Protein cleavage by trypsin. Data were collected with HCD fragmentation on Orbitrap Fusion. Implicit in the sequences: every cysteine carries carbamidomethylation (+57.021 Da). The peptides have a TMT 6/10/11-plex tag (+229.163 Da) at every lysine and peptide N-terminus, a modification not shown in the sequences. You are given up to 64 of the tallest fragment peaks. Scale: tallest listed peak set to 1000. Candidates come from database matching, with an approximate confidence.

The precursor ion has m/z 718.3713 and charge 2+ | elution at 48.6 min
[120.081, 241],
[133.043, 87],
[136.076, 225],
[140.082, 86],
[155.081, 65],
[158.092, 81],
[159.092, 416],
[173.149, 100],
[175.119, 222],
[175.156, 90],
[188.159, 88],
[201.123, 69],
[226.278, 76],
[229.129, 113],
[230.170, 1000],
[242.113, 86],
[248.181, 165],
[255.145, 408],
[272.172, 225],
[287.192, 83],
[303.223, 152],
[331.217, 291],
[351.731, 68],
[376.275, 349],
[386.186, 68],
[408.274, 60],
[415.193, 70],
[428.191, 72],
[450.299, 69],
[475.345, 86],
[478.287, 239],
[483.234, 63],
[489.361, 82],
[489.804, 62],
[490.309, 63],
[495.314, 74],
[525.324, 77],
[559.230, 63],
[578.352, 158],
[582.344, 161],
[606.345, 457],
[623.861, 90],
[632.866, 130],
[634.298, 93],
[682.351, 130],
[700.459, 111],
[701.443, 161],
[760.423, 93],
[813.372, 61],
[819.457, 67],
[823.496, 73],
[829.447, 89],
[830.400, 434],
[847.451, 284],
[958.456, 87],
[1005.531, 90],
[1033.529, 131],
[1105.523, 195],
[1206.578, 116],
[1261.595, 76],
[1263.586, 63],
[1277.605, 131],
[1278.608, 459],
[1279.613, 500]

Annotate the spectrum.
175.119 -> y1 +R | 272.172 -> y2 +P | 830.400 -> y7 | 958.456 -> y8 +Q | 1105.523 -> y9 +F | 331.217 -> b1 +T | 478.287 -> b2 +F | 606.345 -> b3 +Q | 760.423 -> b5 +PG | 847.451 -> b6 +S | 1033.529 -> b7 +W | 158.092 -> y1-NH3 | 255.145 -> y2-NH3 | 386.186 -> y3-NH3 | 813.372 -> y7-NH3 | 829.447 -> b6-H2O | 303.223 -> a1 | 578.352 -> a3 | 819.457 -> a6 | 1005.531 -> a7 | 155.081 -> int. PG | 242.113 -> int. PGS | 428.191 -> int. PGSW | 559.230 -> int. PGSWM | 120.081 -> immonium F | 159.092 -> immonium W | 230.170 -> tag ion

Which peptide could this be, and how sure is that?
TFQPGSWMPR
Probability correct: 0.99

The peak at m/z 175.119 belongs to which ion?
That's y1 at m/z 175.119, in other words the last residue (R), charge 1+.

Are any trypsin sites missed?
No.

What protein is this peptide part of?
NADH dehydrogenase [ubiquinone] 1 alpha subcomplex assembly factor 2 (NDUFAF2, Q8N183), residues 153 to 162.

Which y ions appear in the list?
y1, y2, y7, y8 and y9.